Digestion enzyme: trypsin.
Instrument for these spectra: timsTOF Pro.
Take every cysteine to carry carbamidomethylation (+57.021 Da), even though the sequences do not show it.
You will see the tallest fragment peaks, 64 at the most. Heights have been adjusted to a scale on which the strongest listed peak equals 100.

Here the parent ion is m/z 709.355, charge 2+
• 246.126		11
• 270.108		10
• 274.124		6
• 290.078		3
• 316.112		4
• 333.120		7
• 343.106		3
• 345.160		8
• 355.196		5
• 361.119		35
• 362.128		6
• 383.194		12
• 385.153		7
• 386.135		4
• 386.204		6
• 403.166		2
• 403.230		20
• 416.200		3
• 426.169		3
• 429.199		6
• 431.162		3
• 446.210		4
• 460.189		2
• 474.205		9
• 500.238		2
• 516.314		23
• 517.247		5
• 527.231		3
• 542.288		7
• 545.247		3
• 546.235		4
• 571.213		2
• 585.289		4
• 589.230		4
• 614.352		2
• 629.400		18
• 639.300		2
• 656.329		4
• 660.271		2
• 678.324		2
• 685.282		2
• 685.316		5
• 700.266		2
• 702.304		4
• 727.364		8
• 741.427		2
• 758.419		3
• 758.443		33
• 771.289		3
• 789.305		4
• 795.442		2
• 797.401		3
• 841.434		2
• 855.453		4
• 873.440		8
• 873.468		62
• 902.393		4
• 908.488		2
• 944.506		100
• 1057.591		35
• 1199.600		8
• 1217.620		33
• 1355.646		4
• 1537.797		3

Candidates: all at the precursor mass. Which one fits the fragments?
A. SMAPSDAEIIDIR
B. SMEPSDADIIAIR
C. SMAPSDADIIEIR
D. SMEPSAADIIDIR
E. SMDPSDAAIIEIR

SMAPSDAEIIDIR, listed as A.

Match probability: 99%
Fragment matches:
mz,ion
316.11,internal-DAE
386.20,y3-NH3
403.23,y3
429.20,internal-DAEI
446.21,a5
474.21,b5
516.31,y4
571.21,b6-H2O
589.23,b6
629.40,y5
660.27,b7
758.44,y6
789.31,b8
902.39,b9
944.51,y8